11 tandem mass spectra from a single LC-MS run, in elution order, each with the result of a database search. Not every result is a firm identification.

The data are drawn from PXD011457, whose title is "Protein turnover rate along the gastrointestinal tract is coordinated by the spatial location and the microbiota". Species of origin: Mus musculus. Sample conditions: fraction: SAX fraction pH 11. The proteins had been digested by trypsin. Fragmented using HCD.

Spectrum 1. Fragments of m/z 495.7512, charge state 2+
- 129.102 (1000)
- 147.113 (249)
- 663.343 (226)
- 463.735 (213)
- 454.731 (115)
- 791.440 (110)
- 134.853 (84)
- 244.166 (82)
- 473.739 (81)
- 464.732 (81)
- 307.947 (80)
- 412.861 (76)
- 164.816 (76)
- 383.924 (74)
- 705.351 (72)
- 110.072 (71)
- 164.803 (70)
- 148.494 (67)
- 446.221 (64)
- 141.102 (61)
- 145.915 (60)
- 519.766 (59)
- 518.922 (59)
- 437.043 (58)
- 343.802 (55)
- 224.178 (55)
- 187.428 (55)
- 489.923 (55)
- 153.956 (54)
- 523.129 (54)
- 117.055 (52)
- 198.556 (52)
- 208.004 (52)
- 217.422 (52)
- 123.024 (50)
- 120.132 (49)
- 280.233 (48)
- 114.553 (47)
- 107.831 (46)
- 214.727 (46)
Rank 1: no confident match

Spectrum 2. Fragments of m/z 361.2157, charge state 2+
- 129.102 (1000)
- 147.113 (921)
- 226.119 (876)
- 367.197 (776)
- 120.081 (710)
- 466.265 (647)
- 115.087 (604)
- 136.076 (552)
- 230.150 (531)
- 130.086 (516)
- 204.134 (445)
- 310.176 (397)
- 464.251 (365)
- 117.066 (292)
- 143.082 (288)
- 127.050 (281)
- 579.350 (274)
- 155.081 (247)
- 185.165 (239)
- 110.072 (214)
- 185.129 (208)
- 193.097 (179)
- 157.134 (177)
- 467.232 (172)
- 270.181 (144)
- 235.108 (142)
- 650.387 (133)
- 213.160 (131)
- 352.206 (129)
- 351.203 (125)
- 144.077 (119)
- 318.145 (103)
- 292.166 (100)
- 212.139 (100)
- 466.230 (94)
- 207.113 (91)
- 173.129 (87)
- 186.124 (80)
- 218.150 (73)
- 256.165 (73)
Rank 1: unknown

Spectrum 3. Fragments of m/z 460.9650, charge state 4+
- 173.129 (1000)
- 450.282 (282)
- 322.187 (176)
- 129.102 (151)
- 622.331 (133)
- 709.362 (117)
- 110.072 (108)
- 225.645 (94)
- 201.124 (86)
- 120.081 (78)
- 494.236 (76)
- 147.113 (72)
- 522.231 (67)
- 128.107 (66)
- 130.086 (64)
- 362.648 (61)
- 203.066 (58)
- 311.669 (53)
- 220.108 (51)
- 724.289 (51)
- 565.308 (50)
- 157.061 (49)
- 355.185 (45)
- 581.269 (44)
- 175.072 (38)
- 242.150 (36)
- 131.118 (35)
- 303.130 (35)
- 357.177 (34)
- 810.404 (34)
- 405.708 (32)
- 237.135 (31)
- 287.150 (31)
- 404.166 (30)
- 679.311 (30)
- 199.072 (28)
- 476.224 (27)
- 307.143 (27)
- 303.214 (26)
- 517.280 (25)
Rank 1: unassigned

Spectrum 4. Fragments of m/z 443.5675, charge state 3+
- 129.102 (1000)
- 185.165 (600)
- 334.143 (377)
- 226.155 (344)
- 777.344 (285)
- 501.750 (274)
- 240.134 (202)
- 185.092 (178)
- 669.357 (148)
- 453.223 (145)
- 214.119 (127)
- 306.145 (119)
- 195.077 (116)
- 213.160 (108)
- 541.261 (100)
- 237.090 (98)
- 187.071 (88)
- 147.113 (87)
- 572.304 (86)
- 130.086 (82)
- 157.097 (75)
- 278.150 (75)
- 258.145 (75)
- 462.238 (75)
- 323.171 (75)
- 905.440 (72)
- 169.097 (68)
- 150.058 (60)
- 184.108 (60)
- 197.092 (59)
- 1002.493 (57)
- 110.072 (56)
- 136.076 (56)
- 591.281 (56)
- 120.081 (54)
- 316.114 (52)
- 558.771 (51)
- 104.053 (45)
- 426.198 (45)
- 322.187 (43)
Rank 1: no confident match

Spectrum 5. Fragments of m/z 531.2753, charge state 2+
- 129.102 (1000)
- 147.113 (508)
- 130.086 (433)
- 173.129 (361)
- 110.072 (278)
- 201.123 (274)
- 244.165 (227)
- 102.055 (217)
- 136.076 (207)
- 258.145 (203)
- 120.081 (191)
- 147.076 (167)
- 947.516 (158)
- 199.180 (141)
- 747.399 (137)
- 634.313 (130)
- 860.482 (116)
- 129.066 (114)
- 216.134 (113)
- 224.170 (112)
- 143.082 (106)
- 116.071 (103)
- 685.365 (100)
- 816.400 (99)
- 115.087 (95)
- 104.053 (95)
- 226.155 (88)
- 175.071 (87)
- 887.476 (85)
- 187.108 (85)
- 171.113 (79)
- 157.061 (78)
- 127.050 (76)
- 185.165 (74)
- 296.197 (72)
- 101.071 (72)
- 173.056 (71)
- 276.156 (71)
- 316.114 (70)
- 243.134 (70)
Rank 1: KGELTQEEK
Assignment confidence: likely
Peak assignments:
m/z 129.102: y1-H2O
m/z 147.113: y1
m/z 130.086: y1-NH3
m/z 102.055: immonium E
m/z 258.145: y2-H2O
m/z 747.399: y6
m/z 634.313: y5
m/z 101.071: immonium Q
m/z 276.156: y2

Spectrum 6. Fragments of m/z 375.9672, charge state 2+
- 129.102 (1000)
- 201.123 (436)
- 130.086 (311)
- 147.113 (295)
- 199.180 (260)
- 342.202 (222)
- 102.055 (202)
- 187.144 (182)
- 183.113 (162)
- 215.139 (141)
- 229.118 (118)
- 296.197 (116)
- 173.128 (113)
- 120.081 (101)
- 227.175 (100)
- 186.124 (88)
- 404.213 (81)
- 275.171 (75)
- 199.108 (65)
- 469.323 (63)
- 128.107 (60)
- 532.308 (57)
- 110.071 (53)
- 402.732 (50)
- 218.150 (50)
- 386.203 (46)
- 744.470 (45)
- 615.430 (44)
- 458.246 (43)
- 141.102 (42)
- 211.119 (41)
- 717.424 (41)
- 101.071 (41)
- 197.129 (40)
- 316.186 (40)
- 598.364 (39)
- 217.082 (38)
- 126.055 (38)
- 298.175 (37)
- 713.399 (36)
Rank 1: none found

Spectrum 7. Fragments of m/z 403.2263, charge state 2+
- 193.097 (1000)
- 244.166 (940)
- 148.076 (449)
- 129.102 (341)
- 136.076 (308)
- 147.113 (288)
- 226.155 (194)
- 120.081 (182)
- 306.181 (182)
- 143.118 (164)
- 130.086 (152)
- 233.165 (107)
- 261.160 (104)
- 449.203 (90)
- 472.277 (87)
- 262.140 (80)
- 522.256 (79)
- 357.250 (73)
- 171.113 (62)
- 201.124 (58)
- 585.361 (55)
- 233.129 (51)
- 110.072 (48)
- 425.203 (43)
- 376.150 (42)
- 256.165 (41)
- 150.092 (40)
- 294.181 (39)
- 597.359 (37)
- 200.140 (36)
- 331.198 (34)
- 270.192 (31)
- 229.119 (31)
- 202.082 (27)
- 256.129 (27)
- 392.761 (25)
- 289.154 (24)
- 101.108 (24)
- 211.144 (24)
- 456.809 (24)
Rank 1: GLLPYDK
Assignment confidence: very likely
Modified residues: none; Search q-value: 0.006
Peak assignments:
m/z 129.102: y1-H2O
m/z 136.076: immonium Y
m/z 147.113: y1
m/z 143.118: a2
m/z 130.086: y1-NH3
m/z 262.140: y2
m/z 522.256: y4
m/z 171.113: b2
m/z 425.203: y3
m/z 376.150: int(PYD)
m/z 101.108: immonium K

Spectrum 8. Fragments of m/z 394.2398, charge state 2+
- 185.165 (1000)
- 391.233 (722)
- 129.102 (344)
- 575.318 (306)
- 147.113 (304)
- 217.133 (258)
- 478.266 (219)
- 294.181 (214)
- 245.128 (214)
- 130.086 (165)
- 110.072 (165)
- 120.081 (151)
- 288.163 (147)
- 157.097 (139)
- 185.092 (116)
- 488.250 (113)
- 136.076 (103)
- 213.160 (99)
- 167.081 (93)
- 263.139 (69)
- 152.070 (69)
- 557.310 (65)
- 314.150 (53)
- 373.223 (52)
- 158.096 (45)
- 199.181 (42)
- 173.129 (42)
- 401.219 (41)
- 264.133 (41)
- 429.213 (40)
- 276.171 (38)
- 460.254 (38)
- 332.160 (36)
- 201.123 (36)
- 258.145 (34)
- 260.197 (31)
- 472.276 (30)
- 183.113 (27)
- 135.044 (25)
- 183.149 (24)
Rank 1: VIPSPFK
Assignment confidence: very likely
Modified residues: none; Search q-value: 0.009
Peak assignments:
m/z 185.165: a2
m/z 391.233: y3
m/z 129.102: y1-H2O
m/z 575.318: y5
m/z 147.113: y1
m/z 217.133: int(PF-CO)
m/z 478.266: y4
m/z 294.181: y2
m/z 245.128: int(PF)
m/z 130.086: y1-NH3
m/z 120.081: immonium F
m/z 288.163: y5++
m/z 157.097: int(PS-CO)
m/z 185.092: int(PS)
m/z 213.160: b2
m/z 167.081: int(PS-H2O)
m/z 557.310: y5-H2O
m/z 314.150: int(SPF-H2O)
m/z 373.223: y3-H2O
m/z 429.213: int(PSPF)
m/z 276.171: y2-H2O
m/z 460.254: y4-H2O
m/z 332.160: int(SPF)

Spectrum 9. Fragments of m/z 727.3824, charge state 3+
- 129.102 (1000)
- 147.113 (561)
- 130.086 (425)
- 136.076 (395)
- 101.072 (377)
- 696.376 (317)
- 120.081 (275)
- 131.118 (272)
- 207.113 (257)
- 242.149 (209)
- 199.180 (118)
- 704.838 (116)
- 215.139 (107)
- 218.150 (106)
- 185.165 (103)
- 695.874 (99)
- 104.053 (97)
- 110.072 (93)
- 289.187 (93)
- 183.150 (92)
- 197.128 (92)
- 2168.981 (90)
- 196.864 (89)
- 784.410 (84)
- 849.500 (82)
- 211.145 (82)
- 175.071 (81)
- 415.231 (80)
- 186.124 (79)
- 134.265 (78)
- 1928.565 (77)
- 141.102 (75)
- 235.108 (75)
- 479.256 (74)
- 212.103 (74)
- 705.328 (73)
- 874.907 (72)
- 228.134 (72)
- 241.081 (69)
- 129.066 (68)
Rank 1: no peptide assigned

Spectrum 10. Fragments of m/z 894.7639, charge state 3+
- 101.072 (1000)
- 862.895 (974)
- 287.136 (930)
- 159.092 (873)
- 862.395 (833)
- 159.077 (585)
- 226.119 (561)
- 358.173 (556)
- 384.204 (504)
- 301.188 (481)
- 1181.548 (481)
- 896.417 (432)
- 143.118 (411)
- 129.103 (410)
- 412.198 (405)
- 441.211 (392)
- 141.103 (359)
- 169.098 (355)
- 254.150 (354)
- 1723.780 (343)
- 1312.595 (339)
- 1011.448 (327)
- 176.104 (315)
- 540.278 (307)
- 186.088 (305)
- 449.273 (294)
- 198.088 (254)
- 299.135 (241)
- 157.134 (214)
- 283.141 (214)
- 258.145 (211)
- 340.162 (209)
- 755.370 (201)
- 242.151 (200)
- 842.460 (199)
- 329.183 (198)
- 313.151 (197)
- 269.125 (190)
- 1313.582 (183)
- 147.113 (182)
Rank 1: not identified

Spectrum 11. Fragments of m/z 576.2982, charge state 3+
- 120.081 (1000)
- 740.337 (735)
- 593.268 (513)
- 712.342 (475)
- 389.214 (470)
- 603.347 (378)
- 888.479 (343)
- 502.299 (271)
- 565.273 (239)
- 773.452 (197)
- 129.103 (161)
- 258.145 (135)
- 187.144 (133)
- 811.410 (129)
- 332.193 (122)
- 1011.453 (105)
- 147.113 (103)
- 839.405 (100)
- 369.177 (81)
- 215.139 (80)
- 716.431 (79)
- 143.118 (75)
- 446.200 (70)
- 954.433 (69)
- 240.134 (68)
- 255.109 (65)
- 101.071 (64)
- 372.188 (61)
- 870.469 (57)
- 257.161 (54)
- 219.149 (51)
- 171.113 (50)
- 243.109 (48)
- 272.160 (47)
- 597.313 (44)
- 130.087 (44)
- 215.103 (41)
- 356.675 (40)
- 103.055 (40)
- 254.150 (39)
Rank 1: unknown
Several fragments fit a peptide of similar m/z: DRSSFFVNGLTLGGQK, charge 3, m/z 575.97; its peaks: y1 147.113, y3 332.193, y4 389.214, b4 446.200, y5 502.299, b5 593.268, y6 603.347, y7 716.431, b6 740.337, y8 773.452, b7 839.405